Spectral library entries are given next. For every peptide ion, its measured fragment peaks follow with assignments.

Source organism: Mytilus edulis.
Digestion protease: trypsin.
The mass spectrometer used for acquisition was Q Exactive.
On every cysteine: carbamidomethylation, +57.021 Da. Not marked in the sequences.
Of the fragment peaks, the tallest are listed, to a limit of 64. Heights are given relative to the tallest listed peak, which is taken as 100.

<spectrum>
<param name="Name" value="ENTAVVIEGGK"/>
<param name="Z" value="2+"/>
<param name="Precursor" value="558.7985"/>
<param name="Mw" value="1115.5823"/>
<mzs>906.430 905.475 873.502 870.476 859.450 799.445 772.453 743.360 730.401 701.416 612.322 602.349 601.367 503.281 501.763 488.279 398.166 390.198 381.141 380.158 372.187 353.147 352.161 345.138 327.129 314.170 309.119 299.134 288.202 281.123 272.160 270.181 261.155 248.160 246.144 244.092 243.133 240.134 226.082 215.139 209.055 204.134 199.180 199.144 199.071 185.164 185.128 183.149 181.060 175.119 173.092 147.113 136.075 133.061 130.086 129.102 120.080 110.071 102.055 101.071 87.055 86.097 84.081 84.045</mzs>
<intensities>21 14 14 12 19 9 30 18 12 54 11 72 12 58 27 13 21 43 10 18 24 12 24 8 41 72 34 9 11 12 9 9 54 11 11 21 43 15 31 20 8 13 10 10 11 11 15 11 12 19 9 30 18 21 21 86 15 21 23 10 10 100 54 30</intensities>
<annotation>"" "" "y9+" "" "" "" "y8+" "" "" "y7+" "" "y6+" "" "y5+" "" "" "b4-H2O+" "y4+" "" "" "y4-H2O+" "" "" "b3+" "b3-H2O+" "" "" "" "" "" "int TAV" "int AVV" "y3+" "" "" "b2+" "int IE" "" "b2-H2O+" "int IE-CO" "" "y2+" "" "int VV" "" "" "" "" "" "" "int TA" "y1+" "" "" "y1-NH3+" "y1-H2O+" "" "" "a1+" "" "imm. N" "imm. L/I" "imm. K-NH3" "imm. E-H2O"</annotation>
</spectrum>
ID confidence: near certain